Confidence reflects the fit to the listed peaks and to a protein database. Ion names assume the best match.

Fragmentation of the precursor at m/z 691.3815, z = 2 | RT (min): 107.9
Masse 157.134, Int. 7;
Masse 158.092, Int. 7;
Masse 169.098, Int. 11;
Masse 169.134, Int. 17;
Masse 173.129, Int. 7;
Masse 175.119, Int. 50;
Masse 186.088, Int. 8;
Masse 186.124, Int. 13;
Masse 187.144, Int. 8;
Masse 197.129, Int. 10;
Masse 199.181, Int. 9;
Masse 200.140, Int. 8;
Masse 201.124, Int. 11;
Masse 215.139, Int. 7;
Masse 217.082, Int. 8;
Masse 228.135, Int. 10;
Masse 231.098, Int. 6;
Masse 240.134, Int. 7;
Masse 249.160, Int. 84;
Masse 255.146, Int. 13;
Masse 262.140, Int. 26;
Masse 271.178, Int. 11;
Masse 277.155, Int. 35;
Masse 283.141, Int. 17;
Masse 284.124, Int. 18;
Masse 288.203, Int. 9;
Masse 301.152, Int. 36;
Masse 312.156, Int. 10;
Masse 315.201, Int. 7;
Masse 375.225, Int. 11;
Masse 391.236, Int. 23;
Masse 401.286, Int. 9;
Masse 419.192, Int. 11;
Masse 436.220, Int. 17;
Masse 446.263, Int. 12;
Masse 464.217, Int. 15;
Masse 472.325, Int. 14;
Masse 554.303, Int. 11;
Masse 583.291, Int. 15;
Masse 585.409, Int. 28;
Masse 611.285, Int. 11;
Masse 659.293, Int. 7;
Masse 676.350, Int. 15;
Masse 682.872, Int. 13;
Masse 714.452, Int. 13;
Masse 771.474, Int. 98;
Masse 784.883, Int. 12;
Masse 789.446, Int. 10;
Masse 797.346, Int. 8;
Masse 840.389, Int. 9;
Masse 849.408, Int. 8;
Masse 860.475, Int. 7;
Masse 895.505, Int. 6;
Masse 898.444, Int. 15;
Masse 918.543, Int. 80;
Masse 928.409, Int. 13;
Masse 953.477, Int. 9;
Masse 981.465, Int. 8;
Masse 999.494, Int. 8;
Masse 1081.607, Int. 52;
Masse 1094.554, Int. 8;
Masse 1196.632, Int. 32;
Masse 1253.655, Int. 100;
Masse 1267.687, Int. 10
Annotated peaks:
- y1-NH3+, 158.092
- b2-NH3+, 169.098
- y1+, 175.119
- b2+, 186.124
- y2-NH3+, 271.178
- b3-H2O+, 283.141
- b3-NH3+, 284.124
- y2+, 288.203
- b3+, 301.152
- y3+, 401.286
- a4+, 436.220
- b4+, 464.217
- y4+, 472.325
- a5+, 583.291
- y5+, 585.409
- b5+, 611.285
- prec-NH3++, 682.872
- y6+, 714.452
- y7+, 771.474
- b7+, 797.346
- y8+, 918.543
- a9+, 953.477
- b9+, 981.465
- y9+, 1081.607
- b10+, 1094.554
- y10+, 1196.632
- y11+, 1253.655
Leading candidate: KGDYFGELALIR
Certainty: 99%
Other possibilities: -
Modifications: none; Precursor error: +6.0 ppm; Intensity explained: 59%; Neutral mass: 1380.748 Da; Peptide ends: one end was not made by the enzyme; Order taken from the database: none

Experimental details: Proteolytic enzyme: trypsin. MS instrument: Q Exactive.